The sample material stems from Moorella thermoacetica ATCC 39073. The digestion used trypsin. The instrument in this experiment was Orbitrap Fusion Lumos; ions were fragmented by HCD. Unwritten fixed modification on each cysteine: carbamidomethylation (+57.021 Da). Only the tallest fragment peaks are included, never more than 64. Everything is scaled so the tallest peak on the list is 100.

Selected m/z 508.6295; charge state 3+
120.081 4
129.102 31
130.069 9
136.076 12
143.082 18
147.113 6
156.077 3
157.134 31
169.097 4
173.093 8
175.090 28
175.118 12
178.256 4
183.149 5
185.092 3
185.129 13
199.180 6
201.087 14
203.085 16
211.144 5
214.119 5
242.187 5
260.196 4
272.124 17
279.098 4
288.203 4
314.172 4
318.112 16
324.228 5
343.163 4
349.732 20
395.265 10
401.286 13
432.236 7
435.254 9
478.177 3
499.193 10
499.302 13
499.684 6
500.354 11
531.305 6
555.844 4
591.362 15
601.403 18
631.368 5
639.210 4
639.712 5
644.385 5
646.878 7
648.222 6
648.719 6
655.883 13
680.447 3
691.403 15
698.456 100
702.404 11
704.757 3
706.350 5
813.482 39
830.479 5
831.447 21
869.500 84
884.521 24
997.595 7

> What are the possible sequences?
{"AAAEALKPQLVAWR": "secure"}

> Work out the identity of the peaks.
869.500: y7, 143.082: b2, 272.124: internal AAE, 691.403: y12++, 591.362: y10++, 499.302: y8++, 655.883: y11++, 175.118: y1, 435.254: y7++, 432.236: y3, 646.878: y11-H2O++, 997.595: y8, 531.305: y4, 214.119: b3, 644.385: y5, 343.163: b4, 314.172: internal EAL, 555.844: y9++
Probably co-isolated: MADPTVILR (2+), giving 203.085: b2, 288.203: y2, 318.112: b3, 401.286: y3, 500.354: y4, 601.403: y5, 698.456: y6, 813.482: y7, 884.521: y8